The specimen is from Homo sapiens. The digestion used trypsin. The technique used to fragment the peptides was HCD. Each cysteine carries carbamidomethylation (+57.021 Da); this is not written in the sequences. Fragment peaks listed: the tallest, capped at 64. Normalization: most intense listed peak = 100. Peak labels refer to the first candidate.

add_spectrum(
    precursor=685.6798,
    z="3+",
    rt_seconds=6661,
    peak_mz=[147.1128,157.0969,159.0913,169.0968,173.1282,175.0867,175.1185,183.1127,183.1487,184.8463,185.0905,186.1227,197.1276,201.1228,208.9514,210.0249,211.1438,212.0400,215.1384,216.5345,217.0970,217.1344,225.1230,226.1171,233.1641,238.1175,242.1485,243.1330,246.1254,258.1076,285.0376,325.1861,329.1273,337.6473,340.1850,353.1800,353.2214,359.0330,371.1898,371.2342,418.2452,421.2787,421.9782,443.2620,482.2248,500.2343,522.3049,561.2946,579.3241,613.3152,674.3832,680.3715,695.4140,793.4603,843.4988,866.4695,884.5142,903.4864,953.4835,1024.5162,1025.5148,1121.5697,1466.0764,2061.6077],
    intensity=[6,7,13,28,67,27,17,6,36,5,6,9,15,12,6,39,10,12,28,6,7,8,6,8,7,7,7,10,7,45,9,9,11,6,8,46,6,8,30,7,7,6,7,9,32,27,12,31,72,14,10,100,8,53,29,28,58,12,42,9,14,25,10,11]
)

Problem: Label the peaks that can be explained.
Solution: 175.1185 y1+ +R, 522.3049 y4+ +SFL, 579.3241 y5+ +G, 680.3715 y6+ +T, 793.4603 y7+ +L, 953.4835 y8+ +C, 1024.5162 y9+ +A, 1121.5697 y10+ +P, 561.2946 y10++, 243.1330 b2+ +EI, 371.1898 b3+ +Q, 500.2343 b4+ +E, 613.3152 b5+ +I, 418.2452 y3-NH3+, 225.1230 b2-H2O+, 353.1800 b3-H2O+, 482.2248 b4-H2O+, 215.1384 a2+, 157.0969 int. SP-CO, 169.0968 int. PA, 185.0905 int. SP, 242.1485 int. IQ, 258.1076 int. QE, 329.1273 int. PAC

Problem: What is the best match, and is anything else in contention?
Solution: EIQEIFSSPACLTGSFLR (very strong)

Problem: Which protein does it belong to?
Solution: E3 ISG15--protein ligase HERC5 (HERC5, Q9UII4), residues 414 to 431.

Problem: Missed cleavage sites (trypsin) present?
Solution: None.

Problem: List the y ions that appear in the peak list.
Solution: y1, y4, y5, y6, y7, y8, y9 and y10.

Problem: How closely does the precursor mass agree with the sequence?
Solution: The theoretical value, m/z 685.6787, yields a relative error of +1.6 ppm.